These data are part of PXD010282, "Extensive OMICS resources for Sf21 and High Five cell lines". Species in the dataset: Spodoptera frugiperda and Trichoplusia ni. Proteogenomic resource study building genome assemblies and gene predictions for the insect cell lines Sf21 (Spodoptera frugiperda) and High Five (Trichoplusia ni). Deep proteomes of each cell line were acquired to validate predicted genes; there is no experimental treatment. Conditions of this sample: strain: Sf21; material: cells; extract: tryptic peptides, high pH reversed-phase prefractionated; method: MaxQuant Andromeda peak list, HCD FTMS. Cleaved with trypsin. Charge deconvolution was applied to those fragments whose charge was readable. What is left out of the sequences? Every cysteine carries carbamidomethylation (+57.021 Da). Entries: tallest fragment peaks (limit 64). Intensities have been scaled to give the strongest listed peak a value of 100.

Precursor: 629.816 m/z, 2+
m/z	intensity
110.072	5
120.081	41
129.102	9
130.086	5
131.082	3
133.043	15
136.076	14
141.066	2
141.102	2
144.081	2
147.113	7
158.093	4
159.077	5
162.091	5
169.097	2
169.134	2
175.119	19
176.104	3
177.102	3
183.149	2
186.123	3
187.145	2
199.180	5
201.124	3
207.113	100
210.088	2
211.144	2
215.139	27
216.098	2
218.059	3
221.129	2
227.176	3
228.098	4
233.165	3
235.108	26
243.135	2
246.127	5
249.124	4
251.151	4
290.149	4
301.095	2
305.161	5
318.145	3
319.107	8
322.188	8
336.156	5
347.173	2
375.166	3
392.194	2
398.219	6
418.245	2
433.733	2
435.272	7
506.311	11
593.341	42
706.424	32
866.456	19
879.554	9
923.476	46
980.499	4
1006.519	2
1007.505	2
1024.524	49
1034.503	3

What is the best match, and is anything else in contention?
SFTGCLSALFR
Estimated confidence: 0.99

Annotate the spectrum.
- imm(F), 120.081
- internal TG-CO, 131.082
- imm(C(cam)), 133.043
- internal TG-H2O, 141.066
- y1-NH3, 158.093
- internal TG, 159.077
- y1, 175.119
- internal LS, 201.124
- a2, 207.113
- internal GC, 218.059
- internal FT-CO, 221.129
- b2, 235.108
- internal FT, 249.124
- internal TGC-H2O, 301.095
- y2-NH3, 305.161
- b3-H2O, 318.145
- internal TGC, 319.107
- y2, 322.188
- b3, 336.156
- b4-H2O, 375.166
- y3-NH3, 418.245
- y7²⁺, 433.733
- y3, 435.272
- y4, 506.311
- y5, 593.341
- y6, 706.424
- y7, 866.456
- y8, 923.476
- y9-H2O, 1006.519
- y9-NH3, 1007.505
- y9, 1024.524